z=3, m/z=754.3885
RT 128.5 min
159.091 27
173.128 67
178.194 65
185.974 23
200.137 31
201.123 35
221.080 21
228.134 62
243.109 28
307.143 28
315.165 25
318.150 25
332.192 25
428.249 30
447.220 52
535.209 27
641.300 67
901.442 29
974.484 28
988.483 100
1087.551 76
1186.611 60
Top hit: LSLNLYENQVVSFLGHN(+0.98)GAGK, confident
Modifications: deamidation on N17 | Molecular formula: C101H157N27O32 | Mass error: -2.3 ppm | Intensity explained: 77% | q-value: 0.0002 | Order not fixed by the main ion series: L1-S2, L5-Q9, F13-L14, G15-H16, G18-K21
Explained peaks: 332.192 = y4, 447.220 = y5, 641.300 = y7, 901.442 = y9, 988.483 = y10, 1087.551 = y11, 1186.611 = y12, 974.484 = y18++, 201.123 = b2, 428.249 = b4, 315.165 = y4-NH3, 173.128 = a2, 200.137 = int LN-CO, 228.134 = int LN, 243.109 = int NQ

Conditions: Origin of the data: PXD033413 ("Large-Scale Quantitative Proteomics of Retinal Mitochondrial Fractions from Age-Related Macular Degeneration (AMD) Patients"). The sample comes from Homo sapiens. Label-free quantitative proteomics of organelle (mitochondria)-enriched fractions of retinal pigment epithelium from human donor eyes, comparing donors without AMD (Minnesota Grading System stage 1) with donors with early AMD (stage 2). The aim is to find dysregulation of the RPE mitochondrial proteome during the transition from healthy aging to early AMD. Experimental condition: material: retinal pigment epithelium, organelle-enriched fraction; clinical group: early AMD (Minnesota Grading System stage 2). Proteins were cut into peptides with trypsin. Mass spectrometer used: Orbitrap Fusion Lumos.